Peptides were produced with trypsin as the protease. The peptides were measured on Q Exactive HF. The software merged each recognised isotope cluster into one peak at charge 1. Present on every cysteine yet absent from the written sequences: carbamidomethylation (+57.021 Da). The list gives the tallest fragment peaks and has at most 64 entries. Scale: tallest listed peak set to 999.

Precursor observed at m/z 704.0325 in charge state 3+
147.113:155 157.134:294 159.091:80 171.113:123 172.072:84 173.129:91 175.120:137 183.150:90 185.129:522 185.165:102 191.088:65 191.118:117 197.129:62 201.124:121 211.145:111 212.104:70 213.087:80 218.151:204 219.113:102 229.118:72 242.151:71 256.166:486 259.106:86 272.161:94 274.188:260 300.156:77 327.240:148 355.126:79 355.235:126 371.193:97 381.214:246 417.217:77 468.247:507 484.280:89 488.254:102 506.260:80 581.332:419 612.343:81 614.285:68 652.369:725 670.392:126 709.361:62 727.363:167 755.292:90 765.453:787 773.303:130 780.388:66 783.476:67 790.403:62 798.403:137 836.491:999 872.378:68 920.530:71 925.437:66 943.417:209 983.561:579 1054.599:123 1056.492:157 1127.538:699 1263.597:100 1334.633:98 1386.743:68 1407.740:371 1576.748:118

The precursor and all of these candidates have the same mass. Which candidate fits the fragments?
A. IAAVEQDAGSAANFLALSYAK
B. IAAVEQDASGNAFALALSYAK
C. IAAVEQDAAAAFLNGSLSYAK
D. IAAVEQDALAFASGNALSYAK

Option B: IAAVEQDASGNAFALALSYAK. For the b and y ions, the match counts are 14 for A, 19 for B, 12 for C and 13 for D.

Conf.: secure
Fragment annotation: 147.113 y1, 218.151 y2, 381.214 y3, 468.247 y4, 581.332 y5, 652.369 y6, 765.453 y7, 836.491 y8, 983.561 y9, 1054.599 y10, 185.129 b2, 256.166 b3, 355.235 b4, 484.280 b5, 612.343 b6, 727.363 b7, 798.403 b8, 1056.492 b11, 1127.538 b12, 201.124 y2-NH3, 709.361 b7-H2O, 780.388 b8-H2O, 925.437 b10-NH3, 157.134 a2, 327.240 a4, 171.113 int. AV, 172.072 int. GN, 191.118 int. AF-CO, 219.113 int. AF, 229.118 int. VE, 242.151 int. AAV, 259.106 int. SGN, 272.161 int. ALS, 300.156 int. AVE, 371.193 int. AAVE